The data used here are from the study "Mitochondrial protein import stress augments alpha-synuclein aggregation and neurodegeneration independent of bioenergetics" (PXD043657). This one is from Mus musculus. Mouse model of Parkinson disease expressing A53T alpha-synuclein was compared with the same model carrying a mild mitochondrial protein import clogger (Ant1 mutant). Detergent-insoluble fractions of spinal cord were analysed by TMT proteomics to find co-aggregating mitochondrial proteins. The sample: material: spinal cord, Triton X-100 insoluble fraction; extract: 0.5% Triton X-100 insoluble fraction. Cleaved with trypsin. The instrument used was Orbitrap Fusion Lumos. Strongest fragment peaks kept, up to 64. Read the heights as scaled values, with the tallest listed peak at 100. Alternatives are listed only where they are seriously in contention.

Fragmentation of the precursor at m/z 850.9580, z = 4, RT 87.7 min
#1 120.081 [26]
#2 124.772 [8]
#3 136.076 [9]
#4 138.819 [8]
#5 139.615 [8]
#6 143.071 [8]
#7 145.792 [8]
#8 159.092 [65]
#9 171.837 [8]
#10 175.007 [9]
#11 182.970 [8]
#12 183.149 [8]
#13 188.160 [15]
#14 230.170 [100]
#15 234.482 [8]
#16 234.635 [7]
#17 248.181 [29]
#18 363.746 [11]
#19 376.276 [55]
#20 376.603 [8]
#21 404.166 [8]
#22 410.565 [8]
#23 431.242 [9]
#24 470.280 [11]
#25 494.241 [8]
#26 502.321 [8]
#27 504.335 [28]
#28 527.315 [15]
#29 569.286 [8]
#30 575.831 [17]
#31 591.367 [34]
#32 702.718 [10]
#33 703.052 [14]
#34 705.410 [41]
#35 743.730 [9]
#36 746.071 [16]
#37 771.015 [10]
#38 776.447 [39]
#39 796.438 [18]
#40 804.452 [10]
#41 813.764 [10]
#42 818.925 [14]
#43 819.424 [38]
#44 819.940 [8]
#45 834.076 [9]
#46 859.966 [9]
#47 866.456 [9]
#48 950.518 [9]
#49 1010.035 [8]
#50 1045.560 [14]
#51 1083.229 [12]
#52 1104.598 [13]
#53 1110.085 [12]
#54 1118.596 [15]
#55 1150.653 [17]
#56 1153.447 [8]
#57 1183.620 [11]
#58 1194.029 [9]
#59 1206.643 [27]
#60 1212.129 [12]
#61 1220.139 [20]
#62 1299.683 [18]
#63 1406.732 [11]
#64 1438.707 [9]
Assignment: (+229.16)-ASRPIANPNPGFRQQLEEFGWANSQK(+229.16)
Confidence: 90%
Not ruled out: none close
Calculated monoisotopic mass: 3399.7842 Da
Backbone bonds with an ion: 10 of 25
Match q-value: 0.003
Taxon: Mus musculus
Residues whose order the peaks leave open: A1-N7, P8-N9, P10-R13, Q14-E17, E18-G20
Ions assigned:
mz,ion
120.081,immonium F
159.092,immonium W
230.170,cleaved tag
376.276,y1
470.280,b7^2
504.335,y2
527.315,b3-NH3
575.831,b9^2
591.367,y3
702.718,b17^3
703.052,b17^3 iso1
705.410,y4
776.447,y5
804.452,b13^2
813.764,b20^3
859.966,b14-NH3^2
1150.653,b9
1220.139,b20^2